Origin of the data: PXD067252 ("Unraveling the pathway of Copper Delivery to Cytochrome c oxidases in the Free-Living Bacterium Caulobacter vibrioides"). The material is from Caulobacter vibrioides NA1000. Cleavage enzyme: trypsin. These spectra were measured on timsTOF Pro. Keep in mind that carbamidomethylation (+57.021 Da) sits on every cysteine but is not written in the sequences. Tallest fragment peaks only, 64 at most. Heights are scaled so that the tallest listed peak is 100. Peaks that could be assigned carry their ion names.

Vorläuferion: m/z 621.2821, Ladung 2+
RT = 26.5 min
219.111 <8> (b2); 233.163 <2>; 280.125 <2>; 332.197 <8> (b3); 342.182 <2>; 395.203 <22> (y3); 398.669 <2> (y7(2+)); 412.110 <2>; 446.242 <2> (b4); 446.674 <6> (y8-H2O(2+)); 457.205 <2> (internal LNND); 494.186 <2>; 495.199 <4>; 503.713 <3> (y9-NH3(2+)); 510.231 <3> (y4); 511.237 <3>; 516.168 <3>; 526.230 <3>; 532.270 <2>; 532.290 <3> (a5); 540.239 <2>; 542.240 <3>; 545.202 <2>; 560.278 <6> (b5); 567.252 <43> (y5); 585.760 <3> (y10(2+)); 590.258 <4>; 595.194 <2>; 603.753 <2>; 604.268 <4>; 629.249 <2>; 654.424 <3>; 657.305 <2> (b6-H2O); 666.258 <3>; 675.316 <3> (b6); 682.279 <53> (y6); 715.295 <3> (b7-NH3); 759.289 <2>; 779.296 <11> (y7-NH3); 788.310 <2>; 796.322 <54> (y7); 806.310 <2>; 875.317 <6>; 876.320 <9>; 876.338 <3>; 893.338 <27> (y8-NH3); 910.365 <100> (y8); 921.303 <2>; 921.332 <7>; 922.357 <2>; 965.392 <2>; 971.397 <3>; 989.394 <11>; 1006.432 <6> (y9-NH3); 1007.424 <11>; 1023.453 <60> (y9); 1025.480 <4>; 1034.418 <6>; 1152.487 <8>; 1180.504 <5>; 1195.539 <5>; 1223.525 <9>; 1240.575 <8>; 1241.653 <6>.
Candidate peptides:
- AFLNNDGDYGR (secure)
Modified residues: none | Calculated monoisotopic mass: 1240.5473 Da | Precursor error: +1.9 ppm | Intensity explained: 72% | Bond coverage: 8 of 10 | Taxon: Caulobacter vibrioides | Neutral mass: 1240.550 Da